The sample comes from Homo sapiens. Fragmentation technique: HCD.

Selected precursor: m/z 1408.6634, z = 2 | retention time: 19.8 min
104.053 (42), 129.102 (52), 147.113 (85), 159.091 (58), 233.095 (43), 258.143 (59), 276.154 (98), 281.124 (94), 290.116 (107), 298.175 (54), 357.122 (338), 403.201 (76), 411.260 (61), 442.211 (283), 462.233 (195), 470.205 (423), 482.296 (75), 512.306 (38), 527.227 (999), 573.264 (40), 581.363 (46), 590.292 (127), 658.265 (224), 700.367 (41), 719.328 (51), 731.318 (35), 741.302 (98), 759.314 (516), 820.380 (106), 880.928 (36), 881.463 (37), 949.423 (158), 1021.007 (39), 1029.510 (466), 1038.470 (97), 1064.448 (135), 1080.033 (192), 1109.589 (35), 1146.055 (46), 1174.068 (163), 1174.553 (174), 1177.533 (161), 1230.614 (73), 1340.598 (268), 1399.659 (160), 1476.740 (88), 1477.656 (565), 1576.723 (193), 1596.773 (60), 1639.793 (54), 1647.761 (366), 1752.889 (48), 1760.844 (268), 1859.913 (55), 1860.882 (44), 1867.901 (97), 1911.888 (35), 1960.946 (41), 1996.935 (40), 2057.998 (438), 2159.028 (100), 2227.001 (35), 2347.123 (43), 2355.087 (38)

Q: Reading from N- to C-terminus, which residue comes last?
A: Lysine (K).

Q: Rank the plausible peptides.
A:
  [Gln->pyro-Glu]-QNMIGMTPTVIAVHYLDETEQWEK - 99%

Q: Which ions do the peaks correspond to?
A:
- 147.113: y1
- 276.154: y2
- 462.233: y3
- 590.292: y4
- 719.328: y5
- 820.380: y6
- 949.423: y7
- 1064.448: y8
- 1177.533: y9
- 1340.598: y10
- 1477.656: y11
- 1576.723: y12
- 1647.761: y13
- 1760.844: y14
- 880.928: y14^2
- 1859.913: y15
- 1960.946: y16
- 2057.998: y17
- 1029.510: y17^2
- 1080.033: y18^2
- 2347.123: y20
- 1174.068: y20^2
- 1230.614: y21^2
- 357.122: b3
- 470.205: b4
- 527.227: b5
- 658.265: b6
- 759.314: b7
- 1476.740: b14
- 1639.793: b15
- 1752.889: b16
- 1867.901: b17
- 1996.935: b18
- 2355.087: b21
- 129.102: y1-H2O
- 258.143: y2-H2O
- 573.264: y4-NH3
- 741.302: b7-H2O
- 1038.470: b10-H2O
- 442.211: a4
- 731.318: a7
- 1399.659: precursor-H2O^2
- 233.095: int(MT)
- 290.116: int(GMT)
- 298.175: int(PTV)
- 403.201: int(IGMT)
- 411.260: int(PTVI)
- 482.296: int(PTVIA)
- 581.363: int(PTVIAV)
- 104.053: imm M
- 159.091: imm W

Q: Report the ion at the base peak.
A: m/z 527.227 is b5: the first 5 residues (QNMIG), charge 1+.